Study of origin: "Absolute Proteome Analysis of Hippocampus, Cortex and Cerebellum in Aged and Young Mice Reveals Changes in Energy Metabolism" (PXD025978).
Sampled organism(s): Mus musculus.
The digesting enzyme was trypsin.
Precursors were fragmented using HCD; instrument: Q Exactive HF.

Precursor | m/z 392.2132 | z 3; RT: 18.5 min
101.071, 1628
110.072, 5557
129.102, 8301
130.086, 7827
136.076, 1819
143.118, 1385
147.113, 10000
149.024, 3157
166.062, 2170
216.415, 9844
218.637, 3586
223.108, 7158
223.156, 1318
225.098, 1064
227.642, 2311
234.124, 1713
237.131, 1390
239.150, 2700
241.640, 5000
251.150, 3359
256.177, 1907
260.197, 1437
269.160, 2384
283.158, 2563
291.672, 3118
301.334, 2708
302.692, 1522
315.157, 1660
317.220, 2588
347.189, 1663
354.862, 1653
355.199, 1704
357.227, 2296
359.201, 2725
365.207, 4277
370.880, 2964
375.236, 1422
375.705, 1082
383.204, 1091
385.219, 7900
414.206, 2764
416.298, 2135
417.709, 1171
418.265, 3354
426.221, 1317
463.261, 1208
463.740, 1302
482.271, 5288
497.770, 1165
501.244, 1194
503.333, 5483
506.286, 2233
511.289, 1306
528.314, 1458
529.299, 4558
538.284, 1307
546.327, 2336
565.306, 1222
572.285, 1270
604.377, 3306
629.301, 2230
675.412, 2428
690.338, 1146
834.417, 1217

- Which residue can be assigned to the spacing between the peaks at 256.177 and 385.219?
  Between the peaks lies a gap of 129.042, matching glutamate (E), for which the residue mass is 129.043.

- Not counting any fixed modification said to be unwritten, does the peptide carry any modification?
  Yes; oxidation on M5.

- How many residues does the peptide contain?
  10 residues.

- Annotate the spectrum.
  imm Q = 101.07; y1-18 = 129.10; y1-17 = 130.09; y1 = 147.11; b2-17 = 239.15; b4(2+) = 241.64; b2 = 256.18; y2 = 260.20; b5(2+) = 315.16; y3 = 317.22; a3 = 357.23; precursor-64(3+) = 370.88; int. REP = 383.20; b3 = 385.22; y4 = 418.27; b4 = 482.27; y9-64(2+) = 506.29; y5-18 = 528.31; y5-17 = 529.30; y9(2+) = 538.28; y5 = 546.33; b5-64 = 565.31; b5 = 629.30

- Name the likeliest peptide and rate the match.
  VREPM(ox)QTGIK (very strong)

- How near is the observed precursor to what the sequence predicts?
  Error in ppm: +0.2 (calculated m/z 392.2131).

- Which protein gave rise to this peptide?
  ATP synthase F(1) complex subunit alpha, mitochondrial (Atp5f1a, Q03265), residues 185 to 194.

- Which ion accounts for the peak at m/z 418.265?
  The ion observed at m/z 418.265 is y4. It represents the last 4 residues (TGIK), charge 1+.